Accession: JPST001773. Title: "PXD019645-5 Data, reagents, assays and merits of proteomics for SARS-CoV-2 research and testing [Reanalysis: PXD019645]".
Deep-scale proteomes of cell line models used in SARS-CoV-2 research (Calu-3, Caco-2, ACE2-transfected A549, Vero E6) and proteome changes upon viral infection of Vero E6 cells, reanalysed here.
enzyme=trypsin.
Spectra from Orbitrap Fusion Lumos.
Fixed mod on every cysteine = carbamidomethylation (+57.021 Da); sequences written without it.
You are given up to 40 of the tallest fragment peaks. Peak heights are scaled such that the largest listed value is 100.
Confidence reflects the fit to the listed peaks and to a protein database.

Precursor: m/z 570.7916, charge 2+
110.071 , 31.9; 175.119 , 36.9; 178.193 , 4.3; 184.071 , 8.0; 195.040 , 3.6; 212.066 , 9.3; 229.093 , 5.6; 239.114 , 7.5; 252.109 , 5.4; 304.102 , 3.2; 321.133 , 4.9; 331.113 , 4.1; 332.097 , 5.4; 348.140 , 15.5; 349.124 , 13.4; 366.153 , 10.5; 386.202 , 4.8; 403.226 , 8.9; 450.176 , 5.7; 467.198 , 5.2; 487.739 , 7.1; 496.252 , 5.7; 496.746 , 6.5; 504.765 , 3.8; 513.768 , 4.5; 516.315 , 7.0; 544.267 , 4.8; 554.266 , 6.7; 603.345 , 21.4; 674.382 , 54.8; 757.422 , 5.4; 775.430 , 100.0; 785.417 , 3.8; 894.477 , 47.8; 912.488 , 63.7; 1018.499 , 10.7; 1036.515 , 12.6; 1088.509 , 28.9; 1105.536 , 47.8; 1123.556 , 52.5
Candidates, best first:
1. NNHTASILDR: 0.99
PTMs: none; Bonds covered: 8 of 9; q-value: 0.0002; Observed mass: 1139.569 Da; Stretches of unproven order: L8-D9
Assigned peaks: y(1) +R (175.119); y(3) +LD (403.226); y(4) +I (516.315); y(5) +S (603.345); y(6) +A (674.382); y(7) +T (775.430); y(8) +H (912.488); y(9)^2 +N (513.768); b(2) +NN (229.093); b(3) +H (366.153); b(4) +T (467.198); y(3)-NH3 (386.202); y(7)-H2O (757.422); y(8)-H2O (894.477); y(9)-H2O^2 (504.765); b(2)-NH3 (212.066); b(3)-H2O (348.140); b(3)-NH3 (349.124); b(4)-NH3 (450.176); int HT (239.114); int NH (252.109); H immonium (110.071)